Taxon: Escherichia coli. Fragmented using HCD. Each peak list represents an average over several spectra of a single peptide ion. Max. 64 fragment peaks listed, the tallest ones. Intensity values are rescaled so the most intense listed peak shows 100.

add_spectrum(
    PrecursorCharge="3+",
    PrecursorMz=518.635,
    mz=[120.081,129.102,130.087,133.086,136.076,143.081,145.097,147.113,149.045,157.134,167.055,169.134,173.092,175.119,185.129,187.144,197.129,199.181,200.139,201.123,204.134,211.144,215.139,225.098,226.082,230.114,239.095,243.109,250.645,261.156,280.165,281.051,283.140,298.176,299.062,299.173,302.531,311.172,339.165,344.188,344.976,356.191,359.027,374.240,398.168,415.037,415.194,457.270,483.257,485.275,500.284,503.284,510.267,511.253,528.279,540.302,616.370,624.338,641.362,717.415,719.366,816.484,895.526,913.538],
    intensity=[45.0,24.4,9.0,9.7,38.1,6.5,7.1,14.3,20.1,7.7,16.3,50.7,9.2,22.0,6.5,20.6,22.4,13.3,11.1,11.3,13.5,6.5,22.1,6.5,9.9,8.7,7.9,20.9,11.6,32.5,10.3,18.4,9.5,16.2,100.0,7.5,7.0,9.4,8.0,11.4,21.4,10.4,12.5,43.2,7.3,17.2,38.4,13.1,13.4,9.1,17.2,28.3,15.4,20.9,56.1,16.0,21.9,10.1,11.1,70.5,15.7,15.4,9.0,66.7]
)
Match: ATQNIIPVTLELGGK
Estimated probability: 99%
PTMs: none | Chemical formula: C69H120N18O22 | Cleavages seen: 12 of 14 | Protein's organism: Escherichia coli
Assigned peaks: {"y1-H2O": 129.102, "y1-NH3": 130.087, "a2": 145.097, "y1": 147.113, "int PV-CO": 169.134, "b2": 173.092, "int TL-CO": 187.144, "int PV": 197.129, "int VT": 201.123, "y2": 204.134, "int IP": 211.144, "int TL": 215.139, "int TQ": 230.114, "int QN": 243.109, "y3": 261.156, "int PVT-H2O": 280.165, "b3-H2O": 283.140, "int PVT": 298.176, "int TLE": 344.188, "int QNI": 356.191, "y4": 374.240, "b4-NH3": 398.168, "b4": 415.194, "y9^2+": 457.270, "y5-H2O": 485.275, "a5": 500.284, "y5": 503.284, "b5-H2O": 510.267, "b5-NH3": 511.253, "b5": 528.279, "int PVTLE": 540.302, "y6": 616.370, "b6-NH3": 624.338, "b6": 641.362, "y7": 717.415, "y8": 816.484, "y9-H2O": 895.526, "y9": 913.538}